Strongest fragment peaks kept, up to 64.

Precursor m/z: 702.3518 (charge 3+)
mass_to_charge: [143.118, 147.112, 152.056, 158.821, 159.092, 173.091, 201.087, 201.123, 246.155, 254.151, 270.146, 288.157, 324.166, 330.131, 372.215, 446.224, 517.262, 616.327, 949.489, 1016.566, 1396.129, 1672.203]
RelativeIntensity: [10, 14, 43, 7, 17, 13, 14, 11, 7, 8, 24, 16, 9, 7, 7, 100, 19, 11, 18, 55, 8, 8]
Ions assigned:
147.112	y1 +K
446.224	y4 +PSD
517.262	y5 +A
616.327	y6 +V
949.489	y9 +GYI
201.087	b2 +AE
330.131	b3 +E
173.091	a2
201.123	int. TV
Ranking:
#1 AEEATVEGLQQGYIVAPSDK (confidence 90%)
Mods: none
Precursor error: +0.5 ppm
Share of listed intensity explained: 49%
Bonds covered: 7 of 19
From protein: ATP-dependent RNA helicase (B0511.6, O61815)
Protein positions: 281-300
Neutral mass: 2104.034 Da

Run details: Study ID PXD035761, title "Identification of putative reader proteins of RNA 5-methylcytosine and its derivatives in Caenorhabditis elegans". Sample organism: Caenorhabditis elegans. The sample: material: whole worm lysate, RNA bait pulldown; time: gravid adult; medium: NGM plates with E. coli HB101. Enzyme: trypsin. Spectra were acquired on Q Exactive. The software merged each recognised isotope cluster into one peak at charge 1.